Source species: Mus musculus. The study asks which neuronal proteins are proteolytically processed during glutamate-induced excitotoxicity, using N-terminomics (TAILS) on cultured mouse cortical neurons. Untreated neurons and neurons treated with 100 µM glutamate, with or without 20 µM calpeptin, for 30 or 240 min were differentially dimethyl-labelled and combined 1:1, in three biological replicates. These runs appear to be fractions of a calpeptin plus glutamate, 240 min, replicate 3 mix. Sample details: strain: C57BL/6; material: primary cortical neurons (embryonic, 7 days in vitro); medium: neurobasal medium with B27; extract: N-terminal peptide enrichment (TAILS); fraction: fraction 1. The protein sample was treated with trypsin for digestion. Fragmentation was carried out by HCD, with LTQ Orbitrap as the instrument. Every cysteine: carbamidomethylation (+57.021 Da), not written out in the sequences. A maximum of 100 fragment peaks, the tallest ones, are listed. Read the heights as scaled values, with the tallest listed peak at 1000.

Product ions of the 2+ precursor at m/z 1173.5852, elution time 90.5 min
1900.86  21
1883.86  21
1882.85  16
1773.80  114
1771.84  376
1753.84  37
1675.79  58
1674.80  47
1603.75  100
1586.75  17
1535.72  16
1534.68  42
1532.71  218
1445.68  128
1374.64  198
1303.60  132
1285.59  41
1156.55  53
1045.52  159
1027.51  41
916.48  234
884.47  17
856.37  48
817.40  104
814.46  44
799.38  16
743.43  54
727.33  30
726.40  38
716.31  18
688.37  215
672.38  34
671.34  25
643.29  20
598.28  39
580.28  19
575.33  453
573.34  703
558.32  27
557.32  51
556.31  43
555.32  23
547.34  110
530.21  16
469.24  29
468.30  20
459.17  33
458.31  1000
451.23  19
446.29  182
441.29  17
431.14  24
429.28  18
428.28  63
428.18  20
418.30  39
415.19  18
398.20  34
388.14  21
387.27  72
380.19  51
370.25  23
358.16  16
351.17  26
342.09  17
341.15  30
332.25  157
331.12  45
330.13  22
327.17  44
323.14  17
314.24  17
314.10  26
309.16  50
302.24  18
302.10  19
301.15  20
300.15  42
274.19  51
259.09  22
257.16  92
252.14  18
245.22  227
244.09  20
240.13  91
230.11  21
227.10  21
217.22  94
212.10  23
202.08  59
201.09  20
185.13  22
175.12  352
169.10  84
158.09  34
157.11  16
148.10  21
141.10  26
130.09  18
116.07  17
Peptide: (+32.06)-VLSNEPAASAAEEEVEDDALVR
P(correct): 0.90
Close rivals: none
Chemical formula: C98H156[2H]4N26O40 | Cleavages seen: 19 of 21 | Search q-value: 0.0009 | From protein: Tubulin-specific chaperone D (Tbcd, Q8BYA0) | Protein's organism: Mus musculus | Precursor neutral mass: 2345.156 Da | Order not shown by the fragments: V1-L2
Identified fragments: 175.12 y1+; 274.19 y2+; 387.27 y3+; 458.31 y4+; 573.34 y5+; 688.37 y6+; 817.40 y7+; 916.48 y8+; 1045.52 y9+; 1303.60 y11+; 1374.64 y12+; 1445.68 y13+; 1532.71 y14+; 1603.75 y15+; 1771.84 y17+; 245.22 b2+; 332.25 b3+; 446.29 b4+; 575.33 b5+; 672.38 b6+; 743.43 b7+; 814.46 b8+; 157.11 y1-H2O+; 158.09 y1-NH3+; 257.16 y2-NH3+; 370.25 y3-NH3+; 555.32 y5-H2O+; 556.31 y5-NH3+; 671.34 y6-NH3+; 1027.51 y9-H2O+; 1156.55 y10-H2O+; 1285.59 y11-H2O+; 643.29 y11-H2O++; 1753.84 y17-H2O+; 1883.86 y18-NH3+; 314.24 b3-H2O+; 428.28 b4-H2O+; 557.32 b5-H2O+; 726.40 b7-NH3+; 884.47 b9-NH3+; 217.22 a2+; 418.30 a4+; 547.34 a5+; 141.10 int(PA-CO); 169.10 int(PA); 185.13 int(AL); 201.09 int(AE); 202.08 int(SN); 212.10 int(AAS-H2O); 227.10 int(EP); 230.11 int(AAS); 240.13 int(PAA); 244.09 int(NE); 259.09 int(EE); 300.15 int(DAL); 301.15 int(AASA); 302.10 int(DDA); 323.14 int(NEP-H2O); 327.17 int(PAAS); 330.13 int(AEE); 331.12 int(SNE); 341.15 int(NEP); 358.16 int(EEV); 388.14 int(EEE); 398.20 int(PAASA); 415.19 int(DDAL); 428.18 int(SNEP); 431.14 int(EDDA); 459.17 int(AEEE); 469.24 int(PAASAA)